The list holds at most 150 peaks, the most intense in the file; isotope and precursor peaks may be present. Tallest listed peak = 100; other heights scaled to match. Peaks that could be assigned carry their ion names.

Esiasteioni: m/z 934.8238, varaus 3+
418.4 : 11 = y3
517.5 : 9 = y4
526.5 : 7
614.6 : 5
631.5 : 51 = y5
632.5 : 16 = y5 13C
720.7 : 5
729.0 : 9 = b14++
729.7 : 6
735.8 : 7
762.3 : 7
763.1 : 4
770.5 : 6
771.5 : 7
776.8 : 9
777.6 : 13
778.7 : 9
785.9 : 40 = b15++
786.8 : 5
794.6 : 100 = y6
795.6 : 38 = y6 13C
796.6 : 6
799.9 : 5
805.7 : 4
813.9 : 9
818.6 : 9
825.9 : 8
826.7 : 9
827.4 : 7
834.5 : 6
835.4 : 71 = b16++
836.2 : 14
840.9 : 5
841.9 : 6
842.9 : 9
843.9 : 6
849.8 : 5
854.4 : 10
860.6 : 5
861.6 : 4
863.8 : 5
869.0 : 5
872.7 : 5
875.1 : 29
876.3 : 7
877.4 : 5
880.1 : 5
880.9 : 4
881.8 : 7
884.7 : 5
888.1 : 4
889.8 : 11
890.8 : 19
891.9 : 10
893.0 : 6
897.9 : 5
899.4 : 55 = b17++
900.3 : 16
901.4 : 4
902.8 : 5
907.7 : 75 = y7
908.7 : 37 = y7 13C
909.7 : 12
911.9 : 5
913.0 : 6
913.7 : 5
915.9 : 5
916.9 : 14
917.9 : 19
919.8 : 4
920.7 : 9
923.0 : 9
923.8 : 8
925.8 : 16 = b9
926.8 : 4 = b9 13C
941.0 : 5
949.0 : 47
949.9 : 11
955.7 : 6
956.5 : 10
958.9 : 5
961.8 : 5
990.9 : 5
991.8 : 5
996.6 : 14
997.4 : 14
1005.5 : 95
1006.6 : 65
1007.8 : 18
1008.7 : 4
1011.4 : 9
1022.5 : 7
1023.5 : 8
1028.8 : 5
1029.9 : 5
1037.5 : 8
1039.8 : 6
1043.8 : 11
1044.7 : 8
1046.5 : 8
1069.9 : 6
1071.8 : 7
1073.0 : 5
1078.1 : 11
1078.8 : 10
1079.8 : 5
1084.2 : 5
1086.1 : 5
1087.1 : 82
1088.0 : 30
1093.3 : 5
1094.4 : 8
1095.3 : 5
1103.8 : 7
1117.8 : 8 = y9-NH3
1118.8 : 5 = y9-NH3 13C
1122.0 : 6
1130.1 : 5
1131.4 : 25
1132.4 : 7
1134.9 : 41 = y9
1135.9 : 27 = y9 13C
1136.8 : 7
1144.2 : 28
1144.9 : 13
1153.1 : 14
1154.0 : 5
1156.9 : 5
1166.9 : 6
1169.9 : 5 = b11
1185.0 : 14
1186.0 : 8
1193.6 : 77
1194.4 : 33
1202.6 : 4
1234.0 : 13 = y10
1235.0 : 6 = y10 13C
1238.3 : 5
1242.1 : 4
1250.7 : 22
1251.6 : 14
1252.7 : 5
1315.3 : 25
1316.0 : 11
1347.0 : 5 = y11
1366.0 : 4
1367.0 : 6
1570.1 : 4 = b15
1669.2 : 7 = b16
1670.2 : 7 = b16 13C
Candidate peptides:
* AQEAVVNGRPFSEALVQVLYNVNER [very strong]
Modified residues: none | Formula: C123H196N36O39 | Calculated monoisotopic mass: 2801.4460 Da | Precursor mass error: +1.3 ppm | Share of listed intensity explained: 32% | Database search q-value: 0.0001 | Neutral mass: 2801.450 Da | Order taken from the database: A1-R9, P10-F11, S12-A14, N23-R25

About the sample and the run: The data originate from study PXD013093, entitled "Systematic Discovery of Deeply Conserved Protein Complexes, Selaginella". Derived from Selaginella moellendorffii. Digestion enzyme: trypsin. Spectra were acquired on Orbitrap Fusion Lumos. The fragment scans are low resolution (about ±0.5 m/z).